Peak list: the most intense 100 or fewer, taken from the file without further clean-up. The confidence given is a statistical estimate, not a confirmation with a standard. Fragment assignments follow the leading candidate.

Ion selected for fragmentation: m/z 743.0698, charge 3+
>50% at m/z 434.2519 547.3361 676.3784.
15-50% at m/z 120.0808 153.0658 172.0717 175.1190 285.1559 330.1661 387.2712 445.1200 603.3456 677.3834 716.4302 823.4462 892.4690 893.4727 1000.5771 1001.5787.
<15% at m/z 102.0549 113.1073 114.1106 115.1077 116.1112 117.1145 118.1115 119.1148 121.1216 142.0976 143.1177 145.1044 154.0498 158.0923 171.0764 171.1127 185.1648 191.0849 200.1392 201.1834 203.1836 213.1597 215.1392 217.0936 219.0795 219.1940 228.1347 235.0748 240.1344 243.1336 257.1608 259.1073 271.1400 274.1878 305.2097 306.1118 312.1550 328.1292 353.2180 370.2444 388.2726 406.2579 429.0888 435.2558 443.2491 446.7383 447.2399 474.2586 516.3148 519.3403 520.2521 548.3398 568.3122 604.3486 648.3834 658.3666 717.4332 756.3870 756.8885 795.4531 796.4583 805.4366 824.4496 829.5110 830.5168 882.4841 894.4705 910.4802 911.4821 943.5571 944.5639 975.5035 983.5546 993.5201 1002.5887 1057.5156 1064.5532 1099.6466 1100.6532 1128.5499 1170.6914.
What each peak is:
* 102.0549 = E immonium
* 113.1073 = reporter ion
* 114.1106 = reporter ion
* 115.1077 = reporter ion
* 116.1112 = reporter ion
* 117.1145 = reporter ion
* 118.1115 = reporter ion
* 119.1148 = reporter ion
* 121.1216 = reporter ion
* 143.1177 = int(AV-CO)
* 158.0923 = y(1)-NH3
* 171.1127 = int(AV)
* 172.0717 = int(GN)
* 175.1190 = y(1)
* 185.1648 = int(LV-CO)
* 191.0849 = int(M[Oxidation]A-CO)
* 200.1392 = int(NL-CO)
* 213.1597 = int(LV)
* 215.1392 = int(LE-CO)
* 219.0795 = int(M[Oxidation]A)
* 228.1347 = int(NL)
* 235.0748 = int(SM[Oxidation])
* 243.1336 = int(LE)
* 257.1608 = y(2)-NH3
* 271.1400 = int(VGN)
* 274.1878 = y(2)
* 285.1559 = int(GNL)
* 305.2097 = intact tag
* 306.1118 = int(SM[Oxidation]A)
* 312.1550 = int(ISE-H2O)
* 330.1661 = int(ISE)
* 370.2444 = y(3)-NH3
* 387.2712 = y(3)
* 388.2726 = y(3) M+1
* 406.2579 = a(1)
* 434.2519 = b(1)
* 435.2558 = b(1) M+1
* 443.2491 = int(LISE)
* 516.3148 = y(4)
* 519.3403 = a(2)
* 547.3361 = b(2)
* 548.3398 = b(2) M+1
* 603.3456 = y(5)
* 604.3486 = y(5) M+1
* 648.3834 = a(3)
* 658.3666 = b(3)-H2O
* 676.3784 = b(3)
* 677.3834 = b(3) M+1
* 716.4302 = y(6)
* 717.4332 = y(6) M+1
* 795.4531 = a(4)
* 796.4583 = a(4) M+1
* 805.4366 = b(4)-H2O
* 823.4462 = b(4)
* 824.4496 = b(4) M+1
* 829.5110 = y(7)
* 830.5168 = y(7) M+1
* 882.4841 = a(5)
* 892.4690 = b(5)-H2O
* 893.4727 = b(5)-H2O M+1
* 894.4705 = b(5)-H2O M+2
* 910.4802 = b(5)
* 911.4821 = b(5) M+1
* 943.5571 = y(8)
* 944.5639 = y(8) M+1
* 983.5546 = y(9)-NH3
* 993.5201 = b(6)-CH4SO
* 1000.5771 = y(9)
* 1001.5787 = y(9) M+1
* 1002.5887 = y(9) M+2
* 1057.5156 = b(6)
* 1064.5532 = b(7)-CH4SO
* 1099.6466 = y(10)
* 1100.6532 = y(10) M+1
* 1128.5499 = b(7)
* 1170.6914 = y(11)
Candidate peptides:
  [iTRAQ8plex]-ELEFSM[Oxidation]AVGNLISELVR - confident
Molecular formula: C91[13C]7H163N24[15N]O31S | Precursor mass error: +0.1 ppm | Bond coverage: 16 of 16 | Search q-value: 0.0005 | Order not shown by the fragments: none

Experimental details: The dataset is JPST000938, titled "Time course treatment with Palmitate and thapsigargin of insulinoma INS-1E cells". Organism(s): Rattus rattus. Experimental condition: material: INS-1E insulinoma cells; strain: INS-1E. Digestion enzyme: trypsin. Peptides were fragmented with HCD and the spectra were recorded on LTQ Orbitrap Velos.